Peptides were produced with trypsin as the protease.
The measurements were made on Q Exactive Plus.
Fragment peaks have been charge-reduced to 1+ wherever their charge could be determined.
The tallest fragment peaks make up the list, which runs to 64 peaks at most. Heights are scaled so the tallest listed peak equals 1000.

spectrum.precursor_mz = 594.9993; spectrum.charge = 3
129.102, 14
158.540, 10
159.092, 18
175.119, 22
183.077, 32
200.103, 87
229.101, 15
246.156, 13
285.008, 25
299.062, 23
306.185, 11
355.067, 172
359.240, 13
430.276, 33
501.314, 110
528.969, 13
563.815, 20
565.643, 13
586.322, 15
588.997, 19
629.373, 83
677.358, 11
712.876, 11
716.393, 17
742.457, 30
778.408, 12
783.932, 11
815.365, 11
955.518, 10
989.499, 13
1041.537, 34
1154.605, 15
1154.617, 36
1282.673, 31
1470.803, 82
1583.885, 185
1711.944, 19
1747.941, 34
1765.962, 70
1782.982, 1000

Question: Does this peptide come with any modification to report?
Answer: Nope.

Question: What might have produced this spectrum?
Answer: AQLGRKEEELQAALAR
Assignment confidence: 99%

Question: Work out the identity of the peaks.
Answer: y1 at 175.119, b2-NH3 at 183.077, b2 at 200.103, y2 at 246.156, y3 at 359.240, y4 at 430.276, y5 at 501.314, parent-H2O³⁺ at 588.997, y6 at 629.373, b12²⁺ at 677.358, b13²⁺ at 712.876, y7 at 742.457, y14-NH3²⁺ at 783.932, b9 at 1041.537, b10 at 1154.617, b11 at 1282.673, y13 at 1470.803, y14 at 1583.885, y15 at 1711.944, parent at 1782.982

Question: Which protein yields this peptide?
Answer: Myosin-14 (MYH14, Q7Z406), residues 1100 to 1115.